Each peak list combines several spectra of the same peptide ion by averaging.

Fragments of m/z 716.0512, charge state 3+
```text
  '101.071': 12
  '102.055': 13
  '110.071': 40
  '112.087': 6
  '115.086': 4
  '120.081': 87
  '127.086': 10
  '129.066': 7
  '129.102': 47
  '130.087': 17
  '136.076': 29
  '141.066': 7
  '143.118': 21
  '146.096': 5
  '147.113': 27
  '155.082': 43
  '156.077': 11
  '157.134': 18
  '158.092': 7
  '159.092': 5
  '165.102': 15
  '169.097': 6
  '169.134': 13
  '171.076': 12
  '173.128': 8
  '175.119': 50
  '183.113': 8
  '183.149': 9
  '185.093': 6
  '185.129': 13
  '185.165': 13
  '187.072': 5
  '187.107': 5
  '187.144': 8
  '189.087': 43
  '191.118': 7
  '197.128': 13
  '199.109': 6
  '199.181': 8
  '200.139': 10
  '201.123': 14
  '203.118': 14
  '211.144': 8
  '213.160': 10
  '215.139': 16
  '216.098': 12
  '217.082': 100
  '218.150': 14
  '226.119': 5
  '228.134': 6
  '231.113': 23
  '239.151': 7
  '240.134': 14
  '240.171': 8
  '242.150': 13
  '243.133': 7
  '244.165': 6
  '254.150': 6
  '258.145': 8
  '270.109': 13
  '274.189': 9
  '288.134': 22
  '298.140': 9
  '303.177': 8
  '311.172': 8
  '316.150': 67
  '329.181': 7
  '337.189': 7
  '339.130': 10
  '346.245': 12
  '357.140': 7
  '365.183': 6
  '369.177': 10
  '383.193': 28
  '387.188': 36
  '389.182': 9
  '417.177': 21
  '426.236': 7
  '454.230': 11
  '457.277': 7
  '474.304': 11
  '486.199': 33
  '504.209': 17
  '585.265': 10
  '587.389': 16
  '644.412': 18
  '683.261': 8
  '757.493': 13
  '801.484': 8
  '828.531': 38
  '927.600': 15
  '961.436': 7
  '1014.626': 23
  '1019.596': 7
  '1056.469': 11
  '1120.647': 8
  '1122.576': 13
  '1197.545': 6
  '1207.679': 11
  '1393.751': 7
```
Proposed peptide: SEVAVPGIDASTFDGIIQKAK
Estimated confidence: 99%
Modifications: none; Monoisotopic mass: 2145.1317 Da; Explained intensity: 41%; Backbone bonds with an ion: 12 of 20; Protein: Peroxiredoxin OsmC (osmC, P0C0L2); Order not fixed by the main ion series: S1-E2, V5-A10, F13-D14, G15-I16
What each peak is: y1 at 147.113 | y2 at 218.150 | y3 at 346.245 | y4 at 474.304 | y5 at 587.389 | y7 at 757.493 | y9 at 1019.596 | y10 at 1120.647 | y11 at 1207.679 | b2 at 217.082 | b3 at 316.150 | b4 at 387.188 | y1-H2O at 129.102 | y1-NH3 at 130.087 | y2-H2O at 200.139 | y2-NH3 at 201.123 | y4-NH3 at 457.277 | b3-H2O at 298.140 | b4-H2O at 369.177 | a2 at 189.087 | VPG internal at 254.150 | PGID internal at 383.193 | PGIDA internal at 454.230 | Imm-Q at 101.071 | Imm-E at 102.055 | Imm-F at 120.081

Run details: The sample was prepared from Escherichia coli. Fragmentation = HCD.